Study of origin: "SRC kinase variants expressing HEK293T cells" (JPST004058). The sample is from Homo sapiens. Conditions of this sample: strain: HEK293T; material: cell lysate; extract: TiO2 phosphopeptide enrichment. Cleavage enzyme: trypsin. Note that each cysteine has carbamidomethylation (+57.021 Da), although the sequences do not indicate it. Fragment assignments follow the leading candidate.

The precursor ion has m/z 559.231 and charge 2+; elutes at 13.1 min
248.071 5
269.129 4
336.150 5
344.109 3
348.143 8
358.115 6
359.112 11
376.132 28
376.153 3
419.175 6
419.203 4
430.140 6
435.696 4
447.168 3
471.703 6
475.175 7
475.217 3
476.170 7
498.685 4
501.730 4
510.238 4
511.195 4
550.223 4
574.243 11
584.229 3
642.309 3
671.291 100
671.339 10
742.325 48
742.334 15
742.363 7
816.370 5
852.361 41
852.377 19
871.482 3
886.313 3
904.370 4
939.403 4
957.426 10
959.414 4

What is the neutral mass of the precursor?
1116.447 Da, calculated as (m/z − 1.00728) × 2.

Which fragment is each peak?
  475.175 y3 +Y[+79.9663]GR
  574.243 y4 +V
  671.291 y5 +P
  336.150 y5^2
  742.325 y6 +A
  435.696 y7^2 +Q
  957.426 y8 +S
  248.071 b2 +CS
  376.132 b3 +Q
  447.168 b4 +A
  886.313 b7 +PVY[+79.9663]
  939.403 y8-H2O
  358.115 b3-H2O
  430.140 b4-NH3
  419.175 a4
  510.238 prec-H3PO4^2
  550.223 prec-H2O^2
  511.195 int(APVY[+79.9663])

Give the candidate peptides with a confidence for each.
CSQAPVY[+79.9663]GR 99%